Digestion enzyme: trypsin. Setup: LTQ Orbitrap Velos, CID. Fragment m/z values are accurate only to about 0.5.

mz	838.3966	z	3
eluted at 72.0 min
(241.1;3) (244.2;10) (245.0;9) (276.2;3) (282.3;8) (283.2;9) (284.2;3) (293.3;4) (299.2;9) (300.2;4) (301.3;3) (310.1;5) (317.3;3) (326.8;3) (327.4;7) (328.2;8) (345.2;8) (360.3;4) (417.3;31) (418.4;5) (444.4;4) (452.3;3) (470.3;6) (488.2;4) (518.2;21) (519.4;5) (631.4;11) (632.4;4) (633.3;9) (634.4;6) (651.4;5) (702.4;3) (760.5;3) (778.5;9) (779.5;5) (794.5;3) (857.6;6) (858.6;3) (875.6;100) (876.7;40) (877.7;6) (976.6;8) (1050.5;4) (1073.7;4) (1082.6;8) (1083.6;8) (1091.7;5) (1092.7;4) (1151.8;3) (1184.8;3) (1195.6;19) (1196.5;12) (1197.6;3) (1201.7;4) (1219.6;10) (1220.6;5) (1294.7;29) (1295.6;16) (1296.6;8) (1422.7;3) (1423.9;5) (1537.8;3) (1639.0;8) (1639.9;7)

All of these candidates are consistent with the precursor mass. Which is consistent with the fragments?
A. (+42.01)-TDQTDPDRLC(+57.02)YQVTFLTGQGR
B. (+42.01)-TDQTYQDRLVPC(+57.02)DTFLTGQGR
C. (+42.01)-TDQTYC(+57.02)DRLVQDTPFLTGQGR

Option C.

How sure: 99%
Peak identities:
241.1	b_2-H2O+
360.3	y_3+
417.3	y_4+
418.4	y_4+ iso1
470.3	b_4-H2O+
488.2	b_4+
518.2	y_5+
519.4	y_5+ iso1
631.4	y_6+
632.4	y_6+ iso1
633.3	b_5-H2O+
651.4	b_5+
778.5	y_7+
779.5	y_7+ iso1
794.5	y_14++
857.6	y_8-H2O+
875.6	y_8+
876.7	y_8+ iso1
976.6	y_9+
1073.7	y_10-H2O+
1082.6	b_8+
1091.7	y_10+
1092.7	y_10+ iso1
1195.6	b_9+
1196.5	b_9+ iso1
1201.7	y_11-H2O+
1219.6	y_11+
1220.6	y_11+ iso1
1294.7	b_10+
1295.6	b_10+ iso1
1422.7	b_11+
1537.8	b_12+
1639.0	b_13+
1639.9	b_13+ iso1